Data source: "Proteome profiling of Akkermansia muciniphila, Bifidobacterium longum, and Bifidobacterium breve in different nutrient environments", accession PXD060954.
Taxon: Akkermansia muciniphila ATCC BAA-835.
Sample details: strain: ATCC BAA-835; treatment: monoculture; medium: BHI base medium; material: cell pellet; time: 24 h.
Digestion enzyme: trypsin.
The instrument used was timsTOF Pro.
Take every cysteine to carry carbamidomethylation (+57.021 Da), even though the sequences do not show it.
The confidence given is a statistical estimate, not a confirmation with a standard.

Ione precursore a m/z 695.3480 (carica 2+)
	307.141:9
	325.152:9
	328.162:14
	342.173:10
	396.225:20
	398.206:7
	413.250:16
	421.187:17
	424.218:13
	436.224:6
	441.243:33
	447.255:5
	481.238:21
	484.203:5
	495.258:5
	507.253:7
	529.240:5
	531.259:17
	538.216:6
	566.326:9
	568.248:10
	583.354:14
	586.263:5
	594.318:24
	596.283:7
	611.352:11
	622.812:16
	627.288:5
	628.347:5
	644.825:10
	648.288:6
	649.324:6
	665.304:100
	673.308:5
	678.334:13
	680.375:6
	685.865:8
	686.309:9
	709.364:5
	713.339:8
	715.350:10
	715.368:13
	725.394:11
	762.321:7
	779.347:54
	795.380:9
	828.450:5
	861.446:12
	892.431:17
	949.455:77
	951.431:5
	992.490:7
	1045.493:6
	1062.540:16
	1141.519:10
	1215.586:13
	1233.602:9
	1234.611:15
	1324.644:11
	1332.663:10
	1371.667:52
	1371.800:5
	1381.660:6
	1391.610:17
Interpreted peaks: 307.141 -> y2 | 421.187 -> y3 | 568.248 -> y4 | 665.304 -> y5 | 779.347 -> y6 | 892.431 -> y7 | 949.455 -> y8 | 1062.540 -> y9 | 1233.602 -> y11 | 1332.663 -> y12 | 328.162 -> b4 | 441.243 -> b5 | 611.352 -> b7 | 725.394 -> b8 | 648.288 -> y5-NH3 | 762.321 -> y6-NH3 | 1045.493 -> y9-NH3 | 424.218 -> b5-NH3 | 481.238 -> b6-NH3 | 594.318 -> b7-NH3 | 413.250 -> a5 | 583.354 -> a7
Leading candidate: GVGNLGLNPFNCK
Estimated confidence: very strong
Other possibilities: none
Elemental formula: C60H96N18O18S; Monoisotopic mass: 1388.6871 Da; Error: -4.0 ppm; Protein: Branched-chain-amino-acid aminotransferase (ilvE, B2UQ25); Residues: 94-106; Taxon: Akkermansia muciniphila; Measured neutral mass: 1388.681 Da; Stretches of unproven order: G3-N4, C12-K13
Another precursor seems to contribute: TPAQMGAALAEAMK (2+), giving 529.240 -> b5 | 586.263 -> b6 | 861.446 -> y9 | 992.490 -> y10